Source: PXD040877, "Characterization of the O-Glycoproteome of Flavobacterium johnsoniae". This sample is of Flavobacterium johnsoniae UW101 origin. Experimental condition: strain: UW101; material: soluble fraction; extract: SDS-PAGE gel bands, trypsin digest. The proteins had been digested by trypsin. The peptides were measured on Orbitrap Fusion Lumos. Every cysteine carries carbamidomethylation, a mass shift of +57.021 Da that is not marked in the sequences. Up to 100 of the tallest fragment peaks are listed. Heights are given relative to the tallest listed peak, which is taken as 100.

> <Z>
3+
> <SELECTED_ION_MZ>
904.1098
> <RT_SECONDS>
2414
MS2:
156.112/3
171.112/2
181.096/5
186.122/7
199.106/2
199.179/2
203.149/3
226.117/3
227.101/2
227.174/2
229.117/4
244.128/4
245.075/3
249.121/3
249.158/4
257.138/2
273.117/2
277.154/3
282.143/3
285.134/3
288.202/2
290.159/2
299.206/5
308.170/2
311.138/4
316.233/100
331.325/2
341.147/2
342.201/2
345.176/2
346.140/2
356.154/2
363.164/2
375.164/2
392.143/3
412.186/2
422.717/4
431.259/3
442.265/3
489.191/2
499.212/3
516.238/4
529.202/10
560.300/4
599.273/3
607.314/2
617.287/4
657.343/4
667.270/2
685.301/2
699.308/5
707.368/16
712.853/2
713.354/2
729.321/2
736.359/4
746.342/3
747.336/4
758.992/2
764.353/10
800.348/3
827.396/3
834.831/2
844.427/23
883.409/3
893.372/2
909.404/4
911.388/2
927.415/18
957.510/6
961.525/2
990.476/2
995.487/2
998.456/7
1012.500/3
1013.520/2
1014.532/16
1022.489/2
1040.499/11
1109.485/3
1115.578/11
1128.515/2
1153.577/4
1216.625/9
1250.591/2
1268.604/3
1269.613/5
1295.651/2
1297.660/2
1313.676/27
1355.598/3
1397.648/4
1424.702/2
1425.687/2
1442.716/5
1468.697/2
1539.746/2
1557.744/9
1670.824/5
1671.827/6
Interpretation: KDTGNTFYILDEPTTGLHFEDIR[Dimethyl]
P(correct): 0.90
Mods: dimethylation on R23; Molecular formula: C122H184N30O40; Intensity explained: 83%; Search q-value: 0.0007; Source protein: UvrABC system protein A (Fjoh_4509, A5FBB4); Species: Flavobacterium johnsoniae; Precursor neutral mass: 2709.308 Da
Peaks accounted for: 171.112 int. GL | 181.096 int. PT-H2O | 186.122 y1-NH3 | 199.106 int. PT | 199.179 int. IL-CO | 203.149 y1 | 226.117 b2-H2O | 227.101 b2-NH3 | 227.174 int. IL | 229.117 int. LD | 244.128 b2 | 245.075 int. DE | 249.121 int. TF | 249.158 int. YI-CO | 257.138 int. HF-CO | 273.117 int. TGN | 277.154 int. YI | 285.134 int. HF | 299.206 y2-NH3 | 308.170 int. GLH | 311.138 int. FY | 316.233 y2 | 342.201 int. ILD | 345.176 b3 | 363.164 int. NTF | 392.143 int. FED | 412.186 int. TFY | 422.717 y6 2+ | 431.259 y3 | 499.212 b5-NH3 | 516.238 b5 | 529.202 int. HFED | 560.300 y4 | 599.273 b6-H2O | 607.314 int. PTTGLH | 617.287 b6 | 657.343 y11 2+ | 707.368 y5 | 712.853 y12-H2O 2+ | 713.354 y12-NH3 2+ | 736.359 a7 | 746.342 b7-H2O | 764.353 b7 | 827.396 y6-NH3 | 844.427 y6 | 909.404 b8-H2O | 927.415 b8 | 957.510 y7 | 1012.500 a9 | 1014.532 y8 | 1022.489 b9-H2O | 1040.499 b9 | 1115.578 y9 | 1153.577 b10 | 1216.625 y10 | 1250.591 b11-H2O | 1268.604 b11 | 1313.676 y11 | 1397.648 b12 | 1424.702 y12-H2O | 1425.687 y12-NH3 | 1442.716 y12 | 1539.746 y13-H2O | 1557.744 y13 | 1670.824 y14 | 1671.827 y14 13C